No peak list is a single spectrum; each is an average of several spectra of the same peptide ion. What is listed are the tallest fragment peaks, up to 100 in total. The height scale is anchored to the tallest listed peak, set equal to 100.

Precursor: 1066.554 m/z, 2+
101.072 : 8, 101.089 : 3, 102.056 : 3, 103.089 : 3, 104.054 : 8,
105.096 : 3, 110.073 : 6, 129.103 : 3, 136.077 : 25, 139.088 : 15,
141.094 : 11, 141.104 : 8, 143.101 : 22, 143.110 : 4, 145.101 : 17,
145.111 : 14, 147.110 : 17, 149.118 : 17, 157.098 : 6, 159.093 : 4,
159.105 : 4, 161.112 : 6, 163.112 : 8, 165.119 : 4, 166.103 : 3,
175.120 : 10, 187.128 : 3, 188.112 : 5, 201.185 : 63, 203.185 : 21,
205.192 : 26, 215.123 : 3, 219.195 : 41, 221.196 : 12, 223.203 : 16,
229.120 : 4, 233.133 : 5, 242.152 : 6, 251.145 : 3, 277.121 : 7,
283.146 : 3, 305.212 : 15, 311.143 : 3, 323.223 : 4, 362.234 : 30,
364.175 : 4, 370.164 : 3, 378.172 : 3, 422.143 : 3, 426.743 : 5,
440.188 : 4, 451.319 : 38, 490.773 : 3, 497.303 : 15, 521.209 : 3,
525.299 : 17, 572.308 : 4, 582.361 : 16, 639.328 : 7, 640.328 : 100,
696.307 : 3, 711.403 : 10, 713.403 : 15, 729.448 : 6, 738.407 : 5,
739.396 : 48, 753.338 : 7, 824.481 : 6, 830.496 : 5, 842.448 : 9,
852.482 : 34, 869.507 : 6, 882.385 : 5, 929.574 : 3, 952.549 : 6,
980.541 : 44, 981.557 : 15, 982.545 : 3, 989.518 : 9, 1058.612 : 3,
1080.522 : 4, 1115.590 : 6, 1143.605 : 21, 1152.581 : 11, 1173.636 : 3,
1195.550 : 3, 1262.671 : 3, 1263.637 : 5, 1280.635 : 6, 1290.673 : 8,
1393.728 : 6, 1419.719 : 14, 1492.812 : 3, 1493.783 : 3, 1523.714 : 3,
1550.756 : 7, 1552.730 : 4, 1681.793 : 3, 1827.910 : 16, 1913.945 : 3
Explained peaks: {"451.32": "y1 +K(itraq8)", "582.36": "y2 +M", "713.40": "y3 +M", "842.45": "y4 +E", "989.52": "y5 +F", "1152.58": "y6 +Y", "1280.64": "y7 +Q", "1393.73": "y8 +L", "362.23": "b1 +(itraq8)-G", "525.30": "b2 +Y", "640.33": "b3 +D", "739.40": "b4 +V", "852.48": "b5 +L", "980.54": "b6 +Q", "1143.61": "b7 +Y", "1290.67": "b8 +F", "1419.72": "b9 +E", "1550.76": "b10 +M", "1681.79": "b11 +M", "497.30": "a2", "711.40": "a4", "824.48": "a5", "952.55": "a6", "1262.67": "a8", "242.15": "internal LQ", "277.12": "internal FE", "283.15": "internal YF-28", "311.14": "internal YF", "378.17": "internal YDV", "440.19": "internal YFE", "101.07": "Q immonium", "102.06": "E immonium", "104.05": "M immonium", "136.08": "Y immonium", "305.21": "tag ion", "981.56": "b6 isotope", "982.55": "b6 2nd isotope"}
Top candidate: (itraq8)-GYDVLQYFEMMK(itraq8) (prob. 99%)
Modified residues: an iTRAQ 8-plex tag on the N-terminus and an iTRAQ 8-plex tag on K12; Chemical formula: C84[13C]14H150N20[15N]2O26S2; Theoretical neutral mass: 2131.0943 Da; Matched intensity: 53%; Bonds covered: 11 of 11; Protein's organism: Escherichia coli

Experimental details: The material is from Escherichia coli. The technique used to fragment the peptides was HCD.